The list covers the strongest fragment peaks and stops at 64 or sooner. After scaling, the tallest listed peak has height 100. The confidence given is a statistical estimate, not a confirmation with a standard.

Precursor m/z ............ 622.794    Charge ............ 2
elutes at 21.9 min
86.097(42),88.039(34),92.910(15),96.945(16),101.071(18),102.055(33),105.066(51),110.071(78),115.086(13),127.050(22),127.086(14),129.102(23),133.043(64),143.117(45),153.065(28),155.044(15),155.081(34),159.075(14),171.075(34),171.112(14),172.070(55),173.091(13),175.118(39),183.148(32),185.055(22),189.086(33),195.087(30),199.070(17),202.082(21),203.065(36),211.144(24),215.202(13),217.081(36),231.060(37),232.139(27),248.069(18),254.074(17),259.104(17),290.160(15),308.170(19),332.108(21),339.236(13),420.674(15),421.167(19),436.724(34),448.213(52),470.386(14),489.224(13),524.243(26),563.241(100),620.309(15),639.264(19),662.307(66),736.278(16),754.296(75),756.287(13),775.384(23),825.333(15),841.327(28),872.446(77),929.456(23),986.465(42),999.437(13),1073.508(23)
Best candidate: GNSGGPLVDSEGR (prob. 99%)
Explained intensity: 37% | Cleavages seen: 10 of 12 | From protein: Trypsin-like serine protease (NITMOv2_3766, A0A0K2GHP7) | Position in protein: 188-200 | Measured neutral mass: 1243.573 Da | Order not fixed by the main ion series: G1-N2, S10-E11
Fragment assignments:
86.097(42) imm(L/I),88.039(34) imm(D),92.910(15) ?,96.945(16) ?,101.071(18) ?,102.055(33) imm(E),105.066(51) ?,110.071(78) ?,115.086(13) ?,127.050(22) ?,127.086(14) ?,129.102(23) ?,133.043(64) ?,143.117(45) ?,153.065(28) ?,155.044(15) b2-17,155.081(34) ?,159.075(14) ?,171.075(34) ?,171.112(14) ?,172.070(55) b2,173.091(13) ?,175.118(39) y1,183.148(32) ?,185.055(22) ?,189.086(33) ?,195.087(30) ?,199.070(17) ?,202.082(21) SGG internal,203.065(36) ?,211.144(24) ?,215.202(13) ?,217.081(36) ?,231.060(37) ?,232.139(27) y2,248.069(18) ?,254.074(17) ?,259.104(17) b3,290.160(15) ?,308.170(19) ?,332.108(21) DSE internal,339.236(13) ?,420.674(15) ?,421.167(19) ?,436.724(34) y8^2,448.213(52) y4,470.386(14) ?,489.224(13) ?,524.243(26) ?,563.241(100) y5,620.309(15) ?,639.264(19) ?,662.307(66) y6,736.278(16) ?,754.296(75) ?,756.287(13) ?,775.384(23) y7,825.333(15) ?,841.327(28) ?,872.446(77) y8,929.456(23) y9,986.465(42) ?,999.437(13) ?,1073.508(23) y11

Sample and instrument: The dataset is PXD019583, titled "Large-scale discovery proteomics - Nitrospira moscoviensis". Sample organism: Nitrospira moscoviensis. Recorded for this sample: run type: fraction series; strain: M-1; genome: NZ_CP011801.1; material: cells; medium: NOB mineral salts medium with nitrite; setting: membrane bioreactor, steady state; extract: soluble protein fraction, high pH reversed-phase fractionated; fraction: high pH fraction 1. The digest was prepared with trypsin. Recorded on Q Exactive.